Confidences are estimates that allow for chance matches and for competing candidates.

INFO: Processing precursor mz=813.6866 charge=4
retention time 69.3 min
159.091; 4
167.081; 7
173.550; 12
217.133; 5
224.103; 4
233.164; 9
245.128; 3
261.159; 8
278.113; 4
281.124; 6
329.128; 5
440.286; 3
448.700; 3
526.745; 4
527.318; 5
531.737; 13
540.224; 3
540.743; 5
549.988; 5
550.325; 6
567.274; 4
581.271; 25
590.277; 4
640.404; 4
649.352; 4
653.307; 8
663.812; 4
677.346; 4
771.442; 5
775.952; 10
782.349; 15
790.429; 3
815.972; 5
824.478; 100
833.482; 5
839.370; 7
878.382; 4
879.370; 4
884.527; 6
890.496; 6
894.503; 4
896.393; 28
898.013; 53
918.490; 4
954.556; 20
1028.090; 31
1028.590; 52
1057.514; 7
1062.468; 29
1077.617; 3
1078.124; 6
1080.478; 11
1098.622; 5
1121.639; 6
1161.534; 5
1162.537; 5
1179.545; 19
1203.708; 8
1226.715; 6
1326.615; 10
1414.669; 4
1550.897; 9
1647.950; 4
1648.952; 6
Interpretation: C(cam)PAPNLEGGPSVFIFPPNIKDVLMISLTPK
Probability correct: 0.80
Could also be: PC(cam)APNLEGGPSVFIFPPNIKDVLMISLTPK (prob. 0.05)
The order of two neighbouring residues is in doubt.
Peaks accounted for (top candidate): 217.133: internal-FP-CO, 233.164: internal-FI-CO, 245.128: internal-FP, 261.159: internal-FI, 329.128: b3, 440.286: y4-H2O, 527.318: y5-H2O, 540.224: b5, 640.404: y6-H2O, 653.307: b6, 771.442: y7-H2O, 775.952: y14-H2O 2+, 782.349: b7, 824.478: y15-H2O 2+, 833.482: y15 2+, 839.370: b8, 878.382: b9-H2O, 879.370: b9-NH3, 884.527: y8-H2O, 896.393: b9, 898.013: y16-H2O 2+, 954.556: y17-H2O 2+, 1028.090: y18-H2O 2+, 1028.590: y18-H2O 2+ 13C, 1062.468: b11-H2O, 1077.617: y19-H2O 2+, 1078.124: y19-NH3 2+, 1080.478: b11, 1098.622: y10-H2O, 1121.639: y20-NH3 2+, 1161.534: b12-H2O, 1162.537: b12-H2O 13C, 1179.545: b12, 1226.715: y11-H2O, 1326.615: b13, 1550.897: y14-H2O, 1647.950: y15-H2O, 1648.952: y15-H2O 13C

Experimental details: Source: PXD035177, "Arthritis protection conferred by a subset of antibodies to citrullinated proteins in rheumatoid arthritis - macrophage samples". The sample was prepared from Mus musculus. Sample conditions: material: macrophage protein extract; treatment: LPS stimulation overnight; dose: 500 ng/ml LPS; extract: immunoprecipitation with biotinylated monoclonal antibody. The peptides result from digestion with trypsin. Fragmentation by HCD; spectra measured on Orbitrap Fusion Lumos.